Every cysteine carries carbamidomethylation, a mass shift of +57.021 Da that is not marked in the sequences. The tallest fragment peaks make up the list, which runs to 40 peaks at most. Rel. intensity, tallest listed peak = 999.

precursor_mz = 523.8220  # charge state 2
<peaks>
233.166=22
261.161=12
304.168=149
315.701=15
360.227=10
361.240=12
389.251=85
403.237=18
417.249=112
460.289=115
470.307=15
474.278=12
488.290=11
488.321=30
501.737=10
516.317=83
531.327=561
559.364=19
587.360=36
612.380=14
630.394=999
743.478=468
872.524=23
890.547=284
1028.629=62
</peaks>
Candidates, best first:
- GVFIVAAK(+86.04)R [0.90]
PTMs: hydroxyisobutyrylation on K8 | Elemental formula: C49H83N13O12 | Theoretical neutral mass: 1045.6284 Da | Precursor error: +1.0 ppm | Matched intensity: 95% | Taxon: Mus musculus | Observed mass: 1045.629 Da
What each peak is: internal-FI-28 at 233.166, internal-FI at 261.161, b3 at 304.168, y5^2 at 315.701, internal-VFI at 360.227, y2 at 389.251, b4 at 417.249, y3 at 460.289, a5 at 488.321, b5 at 516.317, y4 at 531.327, a6 at 559.364, b6 at 587.360, y5 at 630.394, y6 at 743.478, b8 at 872.524, y7 at 890.547

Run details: The biological source of the sample is Mus musculus. Proteolytic enzyme: trypsin. Instrument | timsTOF Pro. Multiply charged fragments may be listed at their singly charged m/z, since the data were charge-deconvoluted.